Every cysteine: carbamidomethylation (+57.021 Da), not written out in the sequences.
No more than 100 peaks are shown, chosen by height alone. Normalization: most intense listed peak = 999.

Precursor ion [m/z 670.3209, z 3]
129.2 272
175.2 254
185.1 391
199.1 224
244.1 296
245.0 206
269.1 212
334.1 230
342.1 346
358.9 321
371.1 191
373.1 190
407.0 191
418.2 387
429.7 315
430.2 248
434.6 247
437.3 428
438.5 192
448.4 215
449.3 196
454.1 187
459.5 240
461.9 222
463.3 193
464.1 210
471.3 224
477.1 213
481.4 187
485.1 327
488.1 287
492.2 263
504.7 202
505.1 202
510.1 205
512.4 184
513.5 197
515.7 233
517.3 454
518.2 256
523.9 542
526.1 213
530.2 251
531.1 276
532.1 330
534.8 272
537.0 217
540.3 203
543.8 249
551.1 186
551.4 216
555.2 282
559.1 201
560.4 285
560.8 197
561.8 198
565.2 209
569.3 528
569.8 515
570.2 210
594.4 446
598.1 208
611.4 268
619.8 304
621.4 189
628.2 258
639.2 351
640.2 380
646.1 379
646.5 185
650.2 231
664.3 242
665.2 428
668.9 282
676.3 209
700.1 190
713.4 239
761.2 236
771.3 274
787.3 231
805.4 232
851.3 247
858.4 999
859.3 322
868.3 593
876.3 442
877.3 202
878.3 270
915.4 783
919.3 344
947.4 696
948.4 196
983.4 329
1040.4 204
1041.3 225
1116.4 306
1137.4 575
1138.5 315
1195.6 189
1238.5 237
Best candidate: VINEDTVTPGN(deam)GFGTHGHR (70%)
Neutral mass: 2007.941 Da
Peaks accounted for: 175.2 y1 | 185.1 a2 | 485.1 b9++ | 488.1 y4-H2O | 492.2 y9++ | 569.3 y11++ | 619.8 y12++ | 664.3 y6 | 771.3 b7 | 851.3 y8-NH3 | 868.3 y8 | 983.4 y9 | 1040.4 y10 | 1137.4 y11 | 1138.5 y11 iso1 | 1238.5 y12

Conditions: Sample organism: Trichodesmium erythraeum IMS101. Experimental condition: strain: IMS101. Proteins were subjected to digestion with trypsin. The instrument used was Orbitrap Fusion. The fragment scans are low resolution (about ±0.5 m/z).